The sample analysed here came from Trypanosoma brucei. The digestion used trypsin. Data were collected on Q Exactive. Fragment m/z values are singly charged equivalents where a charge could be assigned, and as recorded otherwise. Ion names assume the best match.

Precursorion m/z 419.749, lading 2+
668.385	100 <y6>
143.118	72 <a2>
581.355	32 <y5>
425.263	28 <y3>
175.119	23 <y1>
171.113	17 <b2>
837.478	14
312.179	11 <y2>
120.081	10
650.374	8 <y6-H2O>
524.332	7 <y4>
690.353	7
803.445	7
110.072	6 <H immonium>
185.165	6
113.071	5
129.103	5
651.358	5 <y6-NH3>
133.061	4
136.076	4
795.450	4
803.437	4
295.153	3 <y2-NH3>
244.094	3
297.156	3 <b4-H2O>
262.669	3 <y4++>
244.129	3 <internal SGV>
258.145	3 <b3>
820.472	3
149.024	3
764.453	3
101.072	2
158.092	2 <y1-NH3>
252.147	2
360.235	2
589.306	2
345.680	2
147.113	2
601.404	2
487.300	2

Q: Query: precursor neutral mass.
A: 837.483 Da, which is the difference m/z − 1.00728 multiplied by 2.

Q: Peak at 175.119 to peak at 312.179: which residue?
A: The match is histidine (H): gap 137.060, residue mass 137.059.

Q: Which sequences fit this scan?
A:
1. GLSGVLHR (almost certain, 99%)

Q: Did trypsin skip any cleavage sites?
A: None.

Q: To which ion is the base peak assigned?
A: The peak at m/z 668.385 comes from y6, that is, the last 6 residues (SGVLHR), charge 1+.